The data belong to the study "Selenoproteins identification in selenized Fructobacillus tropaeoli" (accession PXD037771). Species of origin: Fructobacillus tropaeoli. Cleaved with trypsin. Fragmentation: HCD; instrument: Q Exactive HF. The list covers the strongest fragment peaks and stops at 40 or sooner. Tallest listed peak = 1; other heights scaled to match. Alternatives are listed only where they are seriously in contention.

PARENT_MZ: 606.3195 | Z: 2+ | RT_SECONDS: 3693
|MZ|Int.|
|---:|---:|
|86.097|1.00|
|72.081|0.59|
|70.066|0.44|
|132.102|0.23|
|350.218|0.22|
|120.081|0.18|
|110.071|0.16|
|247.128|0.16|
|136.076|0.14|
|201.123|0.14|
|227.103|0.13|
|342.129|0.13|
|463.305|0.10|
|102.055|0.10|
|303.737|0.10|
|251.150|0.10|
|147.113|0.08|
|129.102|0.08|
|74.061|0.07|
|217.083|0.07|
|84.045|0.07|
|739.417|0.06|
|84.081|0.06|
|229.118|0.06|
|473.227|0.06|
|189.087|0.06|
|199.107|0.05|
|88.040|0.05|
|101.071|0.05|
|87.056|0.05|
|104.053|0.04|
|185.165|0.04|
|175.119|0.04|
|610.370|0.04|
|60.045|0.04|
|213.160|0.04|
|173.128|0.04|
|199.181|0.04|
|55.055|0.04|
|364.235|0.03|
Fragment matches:
70.066  imm(P)
72.081  imm(V)
84.045  imm(E-H2O)
86.097  imm(L/I)
88.040  imm(D)
102.055  imm(E)
110.071  imm(H)
120.081  imm(F)
132.102  y1
185.165  a2
199.107  int(EP-CO)
213.160  b2
227.103  int(EP)
229.118  y2-H2O
247.128  y2
251.150  int(LH)
342.129  int(PED)
350.218  b3
364.235  int(LHL)
463.305  b4
473.227  y4
610.370  b5
739.417  b6
First choice: VLHLFEPEDL [0.99]
Elemental formula: C57H86N12O17; Calculated monoisotopic mass: 1210.6234 Da; Explained intensity: 78%; Measured neutral mass: 1210.624 Da; Termini: one end was not made by the enzyme; Order not fixed by the main ion series: V1-L2, P7-E8